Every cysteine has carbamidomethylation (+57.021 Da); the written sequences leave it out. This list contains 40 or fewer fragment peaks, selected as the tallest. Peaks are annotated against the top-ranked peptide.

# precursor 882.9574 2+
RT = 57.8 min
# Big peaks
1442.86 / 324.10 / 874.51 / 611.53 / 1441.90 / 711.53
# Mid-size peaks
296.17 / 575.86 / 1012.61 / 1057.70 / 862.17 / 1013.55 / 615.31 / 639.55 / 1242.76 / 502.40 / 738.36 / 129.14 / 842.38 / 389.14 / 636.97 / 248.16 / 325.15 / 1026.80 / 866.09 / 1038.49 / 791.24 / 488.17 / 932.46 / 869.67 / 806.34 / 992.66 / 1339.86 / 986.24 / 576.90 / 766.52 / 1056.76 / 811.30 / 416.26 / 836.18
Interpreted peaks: 416.26 (y4), 615.31 (y6 +AQ), 1056.76 (y11), 1441.90 (y16), 324.10 (b2 +HW), 766.52 (b8), 575.86 (b12++), 611.53 (b13++ +A), 129.14 (y1-H2O), 1038.49 (y11-H2O), 296.17 (a2), 738.36 (a8)
Top hit: HWAEGGAGAEALAQAVVK (0.90)
Formula: C78H121N23O24
Matched intensity: 35%
Source protein: Formate--tetrahydrofolate ligase (fhs, A9VZT0)
Location: 409-426
Taxon: Methylorubrum extorquens
Observed mass: 1763.900 Da

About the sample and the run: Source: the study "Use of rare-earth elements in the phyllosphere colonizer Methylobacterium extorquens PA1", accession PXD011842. Sample organism: Methylorubrum extorquens PA1. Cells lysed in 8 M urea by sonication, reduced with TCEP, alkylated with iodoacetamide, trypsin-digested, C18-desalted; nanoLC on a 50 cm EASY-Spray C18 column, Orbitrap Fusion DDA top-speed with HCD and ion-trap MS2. Experimental condition: strain: PA1; material: bacterial cells. Proteolysis: trypsin. MS/MS on Orbitrap Fusion, fragmentation by HCD. The fragment scans are low resolution (about ±0.5 m/z).